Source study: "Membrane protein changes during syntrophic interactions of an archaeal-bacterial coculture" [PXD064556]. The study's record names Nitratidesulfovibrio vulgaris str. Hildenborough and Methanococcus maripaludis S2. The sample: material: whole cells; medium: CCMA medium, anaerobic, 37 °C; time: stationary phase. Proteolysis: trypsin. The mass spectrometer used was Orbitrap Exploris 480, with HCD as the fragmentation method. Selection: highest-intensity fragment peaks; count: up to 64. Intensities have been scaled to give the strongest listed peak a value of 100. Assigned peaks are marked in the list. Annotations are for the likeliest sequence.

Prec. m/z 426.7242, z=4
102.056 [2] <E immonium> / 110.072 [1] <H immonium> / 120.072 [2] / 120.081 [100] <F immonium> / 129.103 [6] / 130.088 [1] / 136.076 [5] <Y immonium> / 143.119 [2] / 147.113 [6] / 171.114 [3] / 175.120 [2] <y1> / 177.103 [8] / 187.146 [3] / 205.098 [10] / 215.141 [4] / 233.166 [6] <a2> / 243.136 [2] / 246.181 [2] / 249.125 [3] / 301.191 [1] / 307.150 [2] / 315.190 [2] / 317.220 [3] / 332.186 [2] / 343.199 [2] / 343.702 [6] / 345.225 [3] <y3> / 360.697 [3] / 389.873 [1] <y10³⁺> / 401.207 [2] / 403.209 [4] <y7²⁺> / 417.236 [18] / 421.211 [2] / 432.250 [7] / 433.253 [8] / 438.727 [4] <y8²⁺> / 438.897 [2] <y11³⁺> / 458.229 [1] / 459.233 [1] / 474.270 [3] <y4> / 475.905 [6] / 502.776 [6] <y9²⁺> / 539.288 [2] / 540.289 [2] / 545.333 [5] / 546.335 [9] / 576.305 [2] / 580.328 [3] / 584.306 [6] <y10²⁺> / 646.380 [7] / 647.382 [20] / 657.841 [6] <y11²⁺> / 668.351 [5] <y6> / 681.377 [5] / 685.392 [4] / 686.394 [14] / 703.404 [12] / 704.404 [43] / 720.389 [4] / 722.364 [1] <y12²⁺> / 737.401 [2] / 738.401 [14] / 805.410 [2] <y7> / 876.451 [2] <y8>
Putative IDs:
1. FLEFYKAHGHEAVR	99%
PTMs: none
Formula: C80H114N22O20
Monoisotopic mass: 1702.8580 Da
Matched intensity: 38%
Bond coverage: 10 of 13
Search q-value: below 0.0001
Protein match: Alanine--tRNA ligase (alaS, P61700)
Location: 11-24
Taxon: Nitratidesulfovibrio vulgaris
Precursor neutral mass: 1702.868 Da
Probable co-eluting peptide: FGTIDAVK, 2+, precursor 425.74. Ions: y1 147.113, b2 205.098, y2 246.181, y3 317.220, y4 432.250, y5 545.333, y6 646.380, y7 703.404